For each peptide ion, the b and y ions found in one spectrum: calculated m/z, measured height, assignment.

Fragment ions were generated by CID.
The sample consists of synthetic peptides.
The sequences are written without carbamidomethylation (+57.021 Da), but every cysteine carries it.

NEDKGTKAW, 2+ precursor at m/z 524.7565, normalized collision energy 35
m/z=205.0972, I=8276 y1
m/z=244.0928, I=4826 b2
m/z=272.6217, I=345 b5^2
m/z=276.1343, I=5517 y2
m/z=345.7003, I=1379 y6^2
m/z=359.1198, I=3103 b3
m/z=387.1931, I=2069 b7^2
m/z=403.2138, I=7240 y7^2
m/z=404.2292, I=2759 y3
m/z=422.7116, I=9999 b8^2
m/z=467.7351, I=8276 y8^2
m/z=487.2147, I=1379 b4
m/z=505.2769, I=1379 y4
m/z=544.2361, I=1034 b5
m/z=562.2984, I=8276 y5
m/z=645.2839, I=2069 b6
m/z=690.3933, I=5170 y6
m/z=773.3788, I=6552 b7
m/z=805.4203, I=7929 y7
m/z=844.4159, I=4826 b8

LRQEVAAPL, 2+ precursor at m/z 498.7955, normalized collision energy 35
m/z=229.1547, I=7402 y2
m/z=300.1918, I=1000 y3
m/z=371.2289, I=400 y4
m/z=384.7218, I=700 b7^2
m/z=398.2510, I=300 b3
m/z=433.2481, I=1400 b8^2
m/z=442.2534, I=500 y8^2
m/z=470.2973, I=300 y5
m/z=527.2936, I=100 b4
m/z=626.3621, I=700 b5
m/z=697.3992, I=1300 b6
m/z=768.4363, I=9999 b7

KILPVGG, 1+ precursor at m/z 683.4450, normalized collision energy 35
m/z=232.1292, I=300 y3
m/z=242.1863, I=300 b2
m/z=329.1819, I=9999 y4
m/z=355.2704, I=4199 b3
m/z=442.2660, I=5497 y5
m/z=452.3231, I=300 b4
m/z=551.3915, I=3000 b5
m/z=555.3501, I=700 y6
m/z=608.4130, I=2199 b6

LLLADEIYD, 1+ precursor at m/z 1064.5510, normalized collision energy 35
m/z=340.2595, I=100 b3
m/z=411.2966, I=400 b4
m/z=526.3235, I=700 b5
m/z=539.2347, I=200 y4
m/z=654.2617, I=100 y5
m/z=655.3661, I=5297 b6
m/z=725.2988, I=400 y6
m/z=768.4502, I=9599 b7
m/z=838.3829, I=1300 y7
m/z=931.5135, I=9999 b8
m/z=951.4670, I=200 y8

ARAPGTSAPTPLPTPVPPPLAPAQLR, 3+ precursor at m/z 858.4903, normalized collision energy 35
m/z=396.2354, I=100 b4
m/z=433.2664, I=500 y8^2
m/z=481.7927, I=1999 y9^2
m/z=530.3191, I=9999 y10^2
m/z=560.8091, I=300 b12^2
m/z=584.3515, I=1200 y5
m/z=628.3797, I=1000 y12^2
m/z=655.3886, I=800 y6
m/z=659.8593, I=700 b14^2
m/z=708.3857, I=200 b15^2
m/z=712.3737, I=500 b8
m/z=727.4299, I=3100 y14^2
m/z=757.9199, I=5400 b16^2
m/z=768.4727, I=300 y7
m/z=806.4463, I=900 b17^2
m/z=832.4984, I=1100 y16^2
m/z=865.5254, I=1300 y8
m/z=910.4741, I=800 b10
m/z=931.5486, I=400 y18^2
m/z=962.5782, I=900 y9
m/z=995.5596, I=600 b21^2
m/z=1059.6310, I=5698 y10
m/z=1061.1069, I=3100 y21^2
m/z=1120.6110, I=3401 b12
m/z=1158.6993, I=200 y11
m/z=1255.7521, I=700 y12
m/z=1318.7114, I=1500 b14
m/z=1453.8525, I=300 y14
m/z=1514.8325, I=3999 b16